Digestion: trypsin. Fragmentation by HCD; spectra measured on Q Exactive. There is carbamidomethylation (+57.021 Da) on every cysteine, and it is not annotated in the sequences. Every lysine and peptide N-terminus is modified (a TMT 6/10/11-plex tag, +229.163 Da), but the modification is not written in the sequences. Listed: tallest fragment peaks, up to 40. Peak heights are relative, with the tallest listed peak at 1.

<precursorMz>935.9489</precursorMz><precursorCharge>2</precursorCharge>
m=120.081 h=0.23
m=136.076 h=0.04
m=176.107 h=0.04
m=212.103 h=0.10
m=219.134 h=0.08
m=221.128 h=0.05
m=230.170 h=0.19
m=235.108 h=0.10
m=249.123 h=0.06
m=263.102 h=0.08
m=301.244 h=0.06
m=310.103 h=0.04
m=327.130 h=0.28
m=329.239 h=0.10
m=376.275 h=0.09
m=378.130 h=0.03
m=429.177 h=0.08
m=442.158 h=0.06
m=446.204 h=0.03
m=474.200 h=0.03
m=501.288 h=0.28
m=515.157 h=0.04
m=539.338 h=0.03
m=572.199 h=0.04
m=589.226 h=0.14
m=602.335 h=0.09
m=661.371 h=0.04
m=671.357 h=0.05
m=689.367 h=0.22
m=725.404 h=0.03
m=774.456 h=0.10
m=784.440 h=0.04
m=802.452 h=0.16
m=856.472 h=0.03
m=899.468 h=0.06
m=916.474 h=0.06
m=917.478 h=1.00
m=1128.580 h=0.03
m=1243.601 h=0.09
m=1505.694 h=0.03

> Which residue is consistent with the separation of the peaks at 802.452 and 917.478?
It works out to 115.026, which fits aspartate (D) (residue mass 115.027).

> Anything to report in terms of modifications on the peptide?
No, none.

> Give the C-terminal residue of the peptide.
Valine (V)

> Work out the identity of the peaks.
imm. F (120.081) | PN internal (212.103) | y2 (219.134) | FT-28 internal (221.128) | tag ion (230.170) | DF-28 internal (235.108) | FT internal (249.123) | DF internal (263.102) | a1 (301.244) | DPN internal (327.130) | b1 (329.239) | DFD internal (378.130) | DPND internal (442.158) | PNDF internal (474.200) | b3 (501.288) | PNDFD internal (589.226) | b4 (602.335) | a5 (661.371) | b5-18 (671.357) | b5 (689.367) | a6 (774.456) | b6-18 (784.440) | b6 (802.452) | b7-18 (899.468) | b7 (917.478) | b9 (1128.580) | b10 (1243.601) | b12 (1505.694)

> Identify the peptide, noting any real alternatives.
- VGDTSLDPNDFDFTV, 99%

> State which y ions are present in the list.
y2.